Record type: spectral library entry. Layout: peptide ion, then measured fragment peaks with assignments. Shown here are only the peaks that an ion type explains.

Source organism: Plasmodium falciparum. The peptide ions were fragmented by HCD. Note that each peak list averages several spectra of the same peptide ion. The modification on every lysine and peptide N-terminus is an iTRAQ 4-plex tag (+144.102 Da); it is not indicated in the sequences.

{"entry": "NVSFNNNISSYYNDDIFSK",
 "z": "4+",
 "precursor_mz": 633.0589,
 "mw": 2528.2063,
 "mz_array": [136.076, 145.108, 200.140, 201.124, 228.135, 229.094, 229.119, 230.078, 259.154, 262.119, 278.114, 291.216, 345.106, 358.222, 378.249, 393.141, 427.243, 445.254, 507.306, 508.169, 525.317, 574.312, 592.328, 638.401, 706.368, 753.431, 820.411, 868.459, 906.455, 917.425, 934.451, 982.495, 1047.541],
 "intensity_array": [100, 9, 6, 7, 5, 11, 5, 13, 7, 6, 7, 52, 8, 15, 77, 5, 12, 18, 6, 6, 99, 10, 10, 13, 20, 7, 22, 7, 5, 10, 33, 8, 8],
 "annotation": ["imm Y", "whole tag", "int(NI-CO)", "int(IS)", "int(NI)", "int(NN)", "int(DI)", "int(ND)", "b1", "int(FN)", "int(YN)", "y1", "int(NDD)", "b2", "y2", "int(YND)", "b3-H2O", "b3", "y3-H2O", "int(YNDD)", "y3", "b4-H2O", "b4", "y4", "b5", "y5", "b6", "y6", "a7", "b7-NH3", "b7", "y7", "b8"]}
Certainty: 0.99

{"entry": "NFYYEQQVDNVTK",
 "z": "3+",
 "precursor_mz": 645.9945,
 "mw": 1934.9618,
 "mz_array": [136.076, 145.107, 173.129, 183.113, 201.124, 230.077, 240.098, 257.125, 258.109, 259.152, 291.216, 293.113, 329.146, 374.253, 378.226, 392.264, 406.221, 421.172, 491.332, 541.290, 569.285, 588.350, 605.376, 703.378, 704.352, 720.403, 732.349, 819.472, 861.391, 989.450, 1117.509],
 "intensity_array": [50, 19, 6, 7, 7, 14, 31, 9, 8, 15, 63, 11, 9, 6, 5, 100, 31, 6, 21, 29, 90, 7, 29, 15, 14, 55, 59, 21, 46, 20, 10],
 "annotation": ["imm Y", "whole tag", "int(VT-CO)", "int(VT-H2O)", "int(VT)", "int(DN)", "int(EQ-H2O)", "int(QQ)", "int(EQ)", "b1", "y1", "int(YE)", "int(VDN)", "y2-H2O", "a2", "y2", "b2", "int(YEQ)", "y3", "a3", "b3", "y4-NH3", "y4", "y5-NH3", "a4", "y5", "b4", "y6", "b5", "b6", "b7"]}
Certainty: 0.99

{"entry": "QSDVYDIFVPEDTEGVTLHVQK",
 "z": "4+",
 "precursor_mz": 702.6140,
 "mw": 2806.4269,
 "mz_array": [102.055, 110.072, 136.076, 145.109, 199.109, 201.124, 217.083, 227.104, 273.169, 279.099, 291.216, 328.206, 342.132, 401.266, 402.249, 419.276, 435.272, 443.180, 475.230, 513.318, 518.345, 532.953, 572.224, 574.300, 628.364, 629.245, 655.406, 685.878, 737.362, 750.401, 768.490, 789.920, 798.927, 852.391, 869.538, 965.476, 1025.629, 1112.545],
 "intensity_array": [5, 13, 22, 10, 20, 6, 4, 16, 5, 10, 40, 7, 23, 6, 14, 21, 4, 6, 26, 7, 28, 12, 5, 35, 8, 4, 27, 10, 9, 6, 10, 6, 27, 100, 20, 37, 11, 12],
 "annotation": ["imm E", "imm H", "imm Y", "whole tag", "int(PE-CO)", "int(VT)", "int(DT)", "int(PE)", "b1", "int(YD)", "y1", "y4²⁺", "int(PED)", "y2-H2O", "y2-NH3", "y2", "y6²⁺", "int(PEDT)", "b3", "y8²⁺", "y3", "y13³⁺", "int(PEDTE)", "b4", "y10²⁺", "int(PEDTEG)", "y4", "y11²⁺", "b5", "y12²⁺", "y5", "y13-H2O²⁺", "y13²⁺", "b6", "y6", "b7", "y8", "b8"]}
Certainty: 0.99

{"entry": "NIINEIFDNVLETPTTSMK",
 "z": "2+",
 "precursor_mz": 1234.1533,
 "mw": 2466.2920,
 "mz_array": [145.109, 259.152, 291.214, 344.239, 372.236, 422.256, 457.326, 485.321, 509.285, 599.363, 600.358, 610.334, 711.377, 728.404, 808.435, 841.487, 909.484, 1038.526],
 "intensity_array": [55, 50, 100, 14, 42, 34, 16, 43, 43, 56, 20, 32, 12, 75, 80, 28, 17, 10],
 "annotation": ["whole tag", "b1", "y1", "a2", "b2", "y2", "a3", "b3", "y3", "b4", "b4 M+1", "y4", "y5", "b5", "y6", "b6", "y7", "y8"]}
Certainty: 0.99

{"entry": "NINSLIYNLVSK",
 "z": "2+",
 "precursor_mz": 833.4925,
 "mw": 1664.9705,
 "mz_array": [136.076, 145.109, 259.152, 291.214, 378.247, 477.317, 486.279, 545.320, 555.298, 573.310, 590.401, 668.383, 686.393, 704.440, 799.479, 824.983, 867.507, 980.583],
 "intensity_array": [33, 24, 17, 100, 69, 19, 24, 11, 30, 25, 32, 38, 20, 22, 19, 9, 30, 8],
 "annotation": ["imm Y", "whole tag", "b1", "y1", "y2", "y3", "b3", "a4", "b4-H2O", "b4", "y4", "b5-H2O", "b5", "y5", "b6", "precursor-NH3²⁺", "y6", "y7"]}
Certainty: 0.99